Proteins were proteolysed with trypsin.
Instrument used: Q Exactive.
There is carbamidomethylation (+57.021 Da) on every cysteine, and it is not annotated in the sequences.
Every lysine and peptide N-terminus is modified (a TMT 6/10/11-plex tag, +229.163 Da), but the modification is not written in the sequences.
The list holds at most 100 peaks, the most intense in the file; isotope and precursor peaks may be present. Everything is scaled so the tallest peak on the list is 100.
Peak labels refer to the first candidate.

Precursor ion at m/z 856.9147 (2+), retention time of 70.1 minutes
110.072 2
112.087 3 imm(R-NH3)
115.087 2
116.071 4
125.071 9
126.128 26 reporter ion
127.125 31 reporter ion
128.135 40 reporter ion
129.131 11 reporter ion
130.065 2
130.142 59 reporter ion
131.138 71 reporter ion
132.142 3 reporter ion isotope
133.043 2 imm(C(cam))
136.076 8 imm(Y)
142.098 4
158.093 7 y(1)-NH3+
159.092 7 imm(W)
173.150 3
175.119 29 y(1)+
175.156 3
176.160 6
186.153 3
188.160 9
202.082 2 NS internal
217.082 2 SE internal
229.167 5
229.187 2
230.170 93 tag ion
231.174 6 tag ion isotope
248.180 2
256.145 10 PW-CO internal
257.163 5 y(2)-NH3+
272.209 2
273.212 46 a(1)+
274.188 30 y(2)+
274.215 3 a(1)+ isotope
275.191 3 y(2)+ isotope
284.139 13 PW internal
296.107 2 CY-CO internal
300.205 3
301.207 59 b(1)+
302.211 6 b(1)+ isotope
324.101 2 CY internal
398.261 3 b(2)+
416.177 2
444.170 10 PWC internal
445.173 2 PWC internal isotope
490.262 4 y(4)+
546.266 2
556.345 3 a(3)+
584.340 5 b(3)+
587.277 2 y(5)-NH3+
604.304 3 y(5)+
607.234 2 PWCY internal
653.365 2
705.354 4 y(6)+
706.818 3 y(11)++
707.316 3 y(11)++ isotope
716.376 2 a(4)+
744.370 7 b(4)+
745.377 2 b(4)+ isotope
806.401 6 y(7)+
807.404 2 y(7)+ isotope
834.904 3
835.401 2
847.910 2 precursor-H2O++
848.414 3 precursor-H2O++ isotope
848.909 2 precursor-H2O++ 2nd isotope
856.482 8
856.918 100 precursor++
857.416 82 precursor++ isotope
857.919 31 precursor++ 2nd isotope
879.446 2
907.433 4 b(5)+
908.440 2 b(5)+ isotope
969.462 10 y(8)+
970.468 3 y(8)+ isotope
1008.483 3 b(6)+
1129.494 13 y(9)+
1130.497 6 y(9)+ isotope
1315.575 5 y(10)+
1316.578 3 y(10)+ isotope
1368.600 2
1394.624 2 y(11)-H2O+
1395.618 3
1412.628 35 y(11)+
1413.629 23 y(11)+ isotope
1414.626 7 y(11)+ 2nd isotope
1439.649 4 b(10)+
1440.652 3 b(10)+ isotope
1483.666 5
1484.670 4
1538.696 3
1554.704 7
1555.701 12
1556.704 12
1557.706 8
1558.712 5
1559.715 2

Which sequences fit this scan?
APWCYTTNSEVR, 0.99